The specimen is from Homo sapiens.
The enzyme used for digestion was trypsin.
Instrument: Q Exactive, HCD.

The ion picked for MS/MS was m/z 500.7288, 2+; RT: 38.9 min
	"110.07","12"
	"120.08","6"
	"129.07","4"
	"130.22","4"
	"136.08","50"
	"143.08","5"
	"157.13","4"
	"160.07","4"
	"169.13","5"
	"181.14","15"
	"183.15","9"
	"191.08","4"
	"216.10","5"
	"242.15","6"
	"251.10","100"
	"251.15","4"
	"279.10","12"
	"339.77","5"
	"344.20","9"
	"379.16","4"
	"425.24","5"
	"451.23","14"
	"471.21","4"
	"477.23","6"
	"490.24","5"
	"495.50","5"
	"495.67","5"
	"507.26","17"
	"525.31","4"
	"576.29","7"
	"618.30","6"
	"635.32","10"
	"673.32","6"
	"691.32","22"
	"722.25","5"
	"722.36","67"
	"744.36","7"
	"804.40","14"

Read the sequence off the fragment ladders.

The precursor m/z of 500.7288 at charge 2+ translates to a neutral mass of 999.443 Da.

The y ions, taken from the C-terminus, build up from water plus a proton (19.018):
y1 181.14: +162.12 = R(+6.02)
y2 344.20: +163.06 = Y
y3 507.26: +163.06 = Y
y4 635.32: +128.06 = Q
y5 722.36: +87.04 = S
Delta mass, final y ion to intact peptide (MH+): 278.09 = a mass that would fit D + Y, or F + M, or M + M(+15.99)

So far the sequence reads <gap 278.09>SQYYR(+6.02), with masses in place of the unread parts.

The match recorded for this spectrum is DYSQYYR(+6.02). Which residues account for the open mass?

278.09: DY, 278.090 by calculation
Total: 999.439 Da calculated, 999.443 Da from the precursor.

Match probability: 99%
Peaks accounted for: 136.08 Y immonium, 181.14 y1, 216.10 internal-SQ, 251.10 a2, 279.10 b2, 344.20 y2, 490.24 y3-NH3, 507.26 y3, 618.30 y4-NH3, 635.32 y4, 722.36 y5